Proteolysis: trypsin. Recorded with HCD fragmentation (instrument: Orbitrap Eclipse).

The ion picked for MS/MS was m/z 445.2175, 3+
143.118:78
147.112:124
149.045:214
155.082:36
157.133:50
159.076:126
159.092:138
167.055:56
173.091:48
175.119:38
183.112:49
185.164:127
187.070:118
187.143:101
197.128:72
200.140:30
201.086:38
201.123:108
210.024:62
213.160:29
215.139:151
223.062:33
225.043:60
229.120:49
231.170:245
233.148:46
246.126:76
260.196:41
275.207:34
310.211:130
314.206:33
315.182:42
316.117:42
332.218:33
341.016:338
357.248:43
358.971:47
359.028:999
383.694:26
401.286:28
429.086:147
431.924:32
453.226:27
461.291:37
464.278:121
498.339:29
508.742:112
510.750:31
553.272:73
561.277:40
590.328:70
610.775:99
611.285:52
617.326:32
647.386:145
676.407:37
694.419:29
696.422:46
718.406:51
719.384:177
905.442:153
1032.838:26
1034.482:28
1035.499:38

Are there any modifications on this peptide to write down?
Modifications to report: none.

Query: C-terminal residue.
Lysine, written K.

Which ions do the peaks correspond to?
719.384 [y5]; 905.442 [y6]; 159.092 [imm(W)]; 147.112 [y1]; 508.742 [y7-H2O 2+]; 201.123 [a2]; 610.775 [y9 2+]; 553.272 [y8 2+]; 590.328 [y4]; 229.120 [b2]; 461.291 [y3]; 275.207 [y2]; 1034.482 [y7]; 453.226 [y6 2+]

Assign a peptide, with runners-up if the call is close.
1) LDAEWEEWKK 99%

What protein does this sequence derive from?
Cathepsin R (I79_023577, G3IIA9), residues 25 to 34; number of other genes with the same peptide: 3.

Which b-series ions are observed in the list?
b2.